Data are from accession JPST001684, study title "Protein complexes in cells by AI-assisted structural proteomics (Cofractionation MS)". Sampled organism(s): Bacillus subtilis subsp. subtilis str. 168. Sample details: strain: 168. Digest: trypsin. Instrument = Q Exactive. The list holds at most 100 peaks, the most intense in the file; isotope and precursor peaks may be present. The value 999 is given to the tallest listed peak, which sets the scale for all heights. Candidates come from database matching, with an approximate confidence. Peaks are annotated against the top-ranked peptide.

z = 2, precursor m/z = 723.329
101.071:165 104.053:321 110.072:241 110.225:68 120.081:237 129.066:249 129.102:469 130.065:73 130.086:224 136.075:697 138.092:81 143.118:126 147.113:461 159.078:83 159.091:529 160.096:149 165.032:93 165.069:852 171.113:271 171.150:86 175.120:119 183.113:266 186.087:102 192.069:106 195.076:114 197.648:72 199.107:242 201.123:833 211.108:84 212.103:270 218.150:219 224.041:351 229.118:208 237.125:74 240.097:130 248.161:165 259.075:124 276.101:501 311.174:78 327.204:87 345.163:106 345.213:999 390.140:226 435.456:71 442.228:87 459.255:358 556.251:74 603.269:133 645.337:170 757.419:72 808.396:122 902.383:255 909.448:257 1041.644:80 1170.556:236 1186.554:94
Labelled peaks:
  101.071 immonium Q
  104.053 immonium M
  120.081 immonium F
  129.102 y1-18
  130.086 y1-17
  136.075 immonium Y
  147.113 y1
  159.091 immonium W
  160.096 immonium W 13C
  171.113 int. PT-28
  199.107 int. PT
  212.103 b2-64
  248.161 y2
  259.075 b2-17
  276.101 b2
  327.204 y3-18
  345.213 y3
  390.140 b3
  442.228 y4-17
  459.255 y4
  645.337 y5
  808.396 y6
  909.448 y7
  1170.556 y9
Best hit: M[Oxidation]QNFTYWNPTK
Probability: 99%
Modifications: oxidation on M1
Bonds covered: 9 of 10
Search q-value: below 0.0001
Protein: Probable NADH-dependent butanol dehydrogenase 1 (yugJ, O05239)
Residues: 1-11
Neutral mass: 1444.643 Da